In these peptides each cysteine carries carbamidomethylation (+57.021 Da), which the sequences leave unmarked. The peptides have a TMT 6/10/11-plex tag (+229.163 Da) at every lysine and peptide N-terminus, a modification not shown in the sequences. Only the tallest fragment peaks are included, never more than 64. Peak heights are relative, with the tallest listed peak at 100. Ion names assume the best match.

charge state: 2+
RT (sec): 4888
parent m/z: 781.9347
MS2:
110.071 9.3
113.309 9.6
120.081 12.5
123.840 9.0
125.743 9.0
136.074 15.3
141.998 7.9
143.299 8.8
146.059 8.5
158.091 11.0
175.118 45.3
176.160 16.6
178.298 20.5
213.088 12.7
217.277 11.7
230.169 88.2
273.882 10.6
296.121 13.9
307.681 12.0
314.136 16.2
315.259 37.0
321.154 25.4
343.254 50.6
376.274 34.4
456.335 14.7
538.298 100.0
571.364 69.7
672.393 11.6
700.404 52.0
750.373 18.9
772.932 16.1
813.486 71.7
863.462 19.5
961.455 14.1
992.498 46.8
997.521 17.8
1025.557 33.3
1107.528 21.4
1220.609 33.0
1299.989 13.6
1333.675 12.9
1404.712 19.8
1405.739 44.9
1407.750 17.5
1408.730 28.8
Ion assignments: 538.298: y4; 230.169: tag ion; 813.486: b5; 571.364: b3; 700.404: b4; 343.254: b1; 992.498: y8; 175.118: y1; 315.259: a1; 1025.557: b7; 1220.609: y10; 321.154: y2-NH3; 1107.528: y9; 863.462: y7; 750.373: y6; 772.932: parent-H2O++; 136.074: immonium Y; 456.335: b2; 213.088: int(PD); 158.091: y1-NH3
Peptide: LLDELPDTVYR, almost certain, 99%
Chemical formula: C68[13C]4H116N15[15N]O22
Monoisotopic mass: 1561.8555 Da
Precursor error: -0.4 ppm
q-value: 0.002
Measured neutral mass: 1561.855 Da
Peptide ends: one end was not made by the enzyme
Residues whose order the peaks leave open: P6-D7, T8-Y10

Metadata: Species listed for the study: Homo sapiens and Mus musculus. The sample: method: TMT isobaric labelling, high pH reversed-phase fractionation, nanoLC-MS/MS DDA; fraction: fraction 10. Proteins were digested with trypsin. Spectra were acquired by HCD fragmentation.